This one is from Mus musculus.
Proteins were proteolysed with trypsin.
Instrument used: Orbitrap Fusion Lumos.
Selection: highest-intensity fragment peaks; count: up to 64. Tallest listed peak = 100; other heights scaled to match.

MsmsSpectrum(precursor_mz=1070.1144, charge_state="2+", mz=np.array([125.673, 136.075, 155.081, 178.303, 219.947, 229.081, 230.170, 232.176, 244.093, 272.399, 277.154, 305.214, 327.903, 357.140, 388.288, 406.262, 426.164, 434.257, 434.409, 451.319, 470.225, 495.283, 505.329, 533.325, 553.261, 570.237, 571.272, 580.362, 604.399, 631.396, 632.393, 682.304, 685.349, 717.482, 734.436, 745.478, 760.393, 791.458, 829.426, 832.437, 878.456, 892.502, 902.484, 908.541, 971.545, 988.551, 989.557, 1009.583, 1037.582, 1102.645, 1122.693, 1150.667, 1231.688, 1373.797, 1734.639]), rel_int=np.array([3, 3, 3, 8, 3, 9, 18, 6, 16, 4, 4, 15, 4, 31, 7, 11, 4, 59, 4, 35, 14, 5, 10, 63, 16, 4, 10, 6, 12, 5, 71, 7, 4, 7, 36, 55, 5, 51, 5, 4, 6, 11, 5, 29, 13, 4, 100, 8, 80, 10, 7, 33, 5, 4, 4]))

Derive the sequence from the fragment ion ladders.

Charge 2+ and m/z 1070.1144 put the neutral mass of the precursor at 2138.214 Da.

y ladder, starting at 19.018 for water plus a proton, read from the C-terminus:
y1 451.319: +432.301 = K(+304.21)
y2 580.362: +129.043 = E
y4 734.436: +154.074 = tentatively G + P, order unknown
y5 791.458: +57.022 = G
y6 892.502: +101.044 = T
y7 989.557: +97.055 = P
y8 1102.645: +113.088 = L/I
y9 1231.688: +129.043 = E
Step from the last y ion to MH+: 907.53 = a gap, left open

b ions, from the N-terminus, starting at a proton (1.007):
b1 434.257: +433.250 = E with the terminal +304.21
b2 533.325: +99.068 = V
b3 632.393: +99.068 = V
b4 745.478: +113.085 = L/I
b5 908.541: +163.063 = Y
b6 1037.582: +129.041 = E
b7 1150.667: +113.085 = L/I

Together the steps give [TMTpro]-EVVLYELPTG[154.074 Da]EK[TMTpro], with each open stretch written as its mass. Mass does not tell L from I, so L stands for either.

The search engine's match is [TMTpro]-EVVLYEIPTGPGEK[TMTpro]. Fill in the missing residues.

The gap of 154.074 is PG, calculated 154.074.
Total: 2138.212 Da calculated, 2138.214 Da from the precursor.

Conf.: confident, 99%
Identified fragments: 989.557 is y7, 1037.582 is b6, 632.393 is b3, 533.325 is b2, 434.257 is b1, 745.478 is b4, 791.458 is y5, 734.436 is y4, 451.319 is y1, 1150.667 is b7, 908.541 is b5, 305.214 is whole tag, 971.545 is y7-18, 604.399 is a3, 406.262 is a1, 892.502 is y6, 1102.645 is y8, 505.329 is a2, 1009.583 is a6, 717.482 is a4, 580.362 is y2, 495.283 is y7(2+), 1231.688 is y9, 277.154 is internal LY, 136.075 is imm(Y), 155.081 is internal GP